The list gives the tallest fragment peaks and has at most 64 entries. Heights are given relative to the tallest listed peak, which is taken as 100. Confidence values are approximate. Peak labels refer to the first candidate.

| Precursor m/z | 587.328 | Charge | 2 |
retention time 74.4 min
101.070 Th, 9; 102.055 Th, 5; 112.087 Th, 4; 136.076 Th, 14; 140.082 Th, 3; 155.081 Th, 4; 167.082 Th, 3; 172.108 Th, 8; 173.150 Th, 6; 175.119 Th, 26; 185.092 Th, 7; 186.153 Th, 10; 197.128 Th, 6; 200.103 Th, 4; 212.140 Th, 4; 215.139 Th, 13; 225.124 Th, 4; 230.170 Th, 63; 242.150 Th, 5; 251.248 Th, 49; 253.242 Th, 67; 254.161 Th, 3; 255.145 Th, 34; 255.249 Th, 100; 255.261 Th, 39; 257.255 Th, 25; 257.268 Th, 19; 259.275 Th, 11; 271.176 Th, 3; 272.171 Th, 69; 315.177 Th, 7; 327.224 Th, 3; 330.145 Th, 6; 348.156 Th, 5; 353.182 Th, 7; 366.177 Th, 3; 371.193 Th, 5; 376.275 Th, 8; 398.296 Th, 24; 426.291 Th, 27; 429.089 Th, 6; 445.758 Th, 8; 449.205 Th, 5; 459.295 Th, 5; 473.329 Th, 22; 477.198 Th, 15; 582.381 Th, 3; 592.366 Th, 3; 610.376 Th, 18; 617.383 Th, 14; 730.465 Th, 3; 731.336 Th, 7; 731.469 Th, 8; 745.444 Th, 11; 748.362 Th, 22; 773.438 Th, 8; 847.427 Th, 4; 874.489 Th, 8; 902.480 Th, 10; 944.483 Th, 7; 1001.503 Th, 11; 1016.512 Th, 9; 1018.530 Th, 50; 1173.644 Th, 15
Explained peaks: 175.12: y1; 272.17: y2; 748.36: y6; 847.43: y7; 327.22: b1; 426.29: b2; 610.38: b4; 773.44: b5; 902.48: b6; 254.16: y2-H2O; 255.15: y2-NH3; 731.34: y6-NH3; 592.37: b4-H2O; 398.30: a2; 582.38: a4; 745.44: a5; 874.49: a6; 1173.64: precursor; 330.15: PSY-H2O internal; 348.16: PSY internal; 477.20: PSYE internal; 102.06: imm(E); 112.09: imm(R-NH3); 136.08: imm(Y); 230.17: intact tag
Possible sequences:
1) (+229.16)-PVPSYEPR (confident, 99%)
Molecular formula: C51[13C]4H85N12[15N]O15; Theoretical neutral mass: 1172.6393 Da; Share of listed intensity explained: 41%; Bond coverage: 6 of 7; Taxon: Cyprinodon variegatus

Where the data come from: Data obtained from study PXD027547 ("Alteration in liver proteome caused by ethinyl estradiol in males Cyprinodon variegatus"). The sample was obtained from Cyprinodon variegatus. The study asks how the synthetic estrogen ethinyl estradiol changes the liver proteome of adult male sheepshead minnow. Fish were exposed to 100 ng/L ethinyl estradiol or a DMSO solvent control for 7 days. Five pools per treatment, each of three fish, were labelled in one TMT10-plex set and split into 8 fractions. Sample conditions: run type: fraction series; material: liver; sex: male; TMT mix: 5 ethinyl estradiol 100 ng/L pools and 5 solvent control (DMSO) pools; time: 7 days exposure. The proteins were cleaved with trypsin. The measurements were made on LTQ Orbitrap Elite.